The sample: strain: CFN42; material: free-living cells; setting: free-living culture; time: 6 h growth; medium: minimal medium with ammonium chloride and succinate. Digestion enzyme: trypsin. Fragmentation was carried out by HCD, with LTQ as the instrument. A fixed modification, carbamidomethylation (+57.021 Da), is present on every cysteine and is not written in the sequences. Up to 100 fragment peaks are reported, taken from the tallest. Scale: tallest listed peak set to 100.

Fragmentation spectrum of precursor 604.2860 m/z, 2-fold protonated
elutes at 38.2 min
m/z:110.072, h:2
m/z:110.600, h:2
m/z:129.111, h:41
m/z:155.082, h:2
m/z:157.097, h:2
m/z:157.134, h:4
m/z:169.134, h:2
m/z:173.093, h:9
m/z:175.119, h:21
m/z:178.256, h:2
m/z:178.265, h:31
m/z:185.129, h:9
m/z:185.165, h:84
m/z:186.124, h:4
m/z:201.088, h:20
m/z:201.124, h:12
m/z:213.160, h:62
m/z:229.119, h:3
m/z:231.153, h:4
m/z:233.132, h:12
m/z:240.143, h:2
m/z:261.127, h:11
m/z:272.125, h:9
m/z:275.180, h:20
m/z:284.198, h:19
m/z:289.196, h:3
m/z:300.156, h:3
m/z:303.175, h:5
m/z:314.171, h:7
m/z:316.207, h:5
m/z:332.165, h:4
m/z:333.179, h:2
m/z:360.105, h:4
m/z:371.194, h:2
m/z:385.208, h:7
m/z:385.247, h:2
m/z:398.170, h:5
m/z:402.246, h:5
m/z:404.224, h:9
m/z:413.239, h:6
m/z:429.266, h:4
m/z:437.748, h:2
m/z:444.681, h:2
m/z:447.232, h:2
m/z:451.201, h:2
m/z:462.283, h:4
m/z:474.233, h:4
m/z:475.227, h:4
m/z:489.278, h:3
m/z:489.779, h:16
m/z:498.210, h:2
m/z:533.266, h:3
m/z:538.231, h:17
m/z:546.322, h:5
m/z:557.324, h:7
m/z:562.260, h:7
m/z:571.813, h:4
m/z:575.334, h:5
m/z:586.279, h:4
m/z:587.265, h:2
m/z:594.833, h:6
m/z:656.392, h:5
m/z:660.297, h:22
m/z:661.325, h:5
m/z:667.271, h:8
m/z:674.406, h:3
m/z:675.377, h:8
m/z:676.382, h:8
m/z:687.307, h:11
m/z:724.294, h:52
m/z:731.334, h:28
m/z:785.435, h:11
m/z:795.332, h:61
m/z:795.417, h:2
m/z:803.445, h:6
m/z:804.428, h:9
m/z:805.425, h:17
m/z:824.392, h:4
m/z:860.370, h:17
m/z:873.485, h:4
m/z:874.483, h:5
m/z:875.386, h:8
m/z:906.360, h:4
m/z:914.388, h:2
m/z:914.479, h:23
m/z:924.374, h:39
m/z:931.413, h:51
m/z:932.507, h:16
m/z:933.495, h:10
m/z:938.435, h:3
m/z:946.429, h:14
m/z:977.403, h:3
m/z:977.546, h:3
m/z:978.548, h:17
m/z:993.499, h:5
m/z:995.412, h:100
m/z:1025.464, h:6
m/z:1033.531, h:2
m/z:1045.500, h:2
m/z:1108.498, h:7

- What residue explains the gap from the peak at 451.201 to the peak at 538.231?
  The gap comes to 87.030. The residue that fits is serine (S), residue mass 87.032.

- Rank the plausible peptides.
  VLAEAGESM(+15.99)ER [0.99]

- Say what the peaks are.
  995.412	y9
185.165	a2
213.160	b2
795.332	y7
724.294	y6
931.413	y9-CH4SO
924.374	y8
731.334	y7-CH4SO
660.297	y6-CH4SO
175.119	y1
201.088	int AE
284.198	b3
538.231	y4
185.129	int LA
272.125	int AEA
173.093	int AE-CO
667.271	y5
1108.498	y10
385.208	int LAEA
314.171	int LAE
413.239	b4
398.170	y7^2+
474.233	y4-CH4SO
906.360	y8-H2O
157.134	int LA-CO
977.403	y9-H2O
451.201	y3
385.247	a4
498.210	y9^2+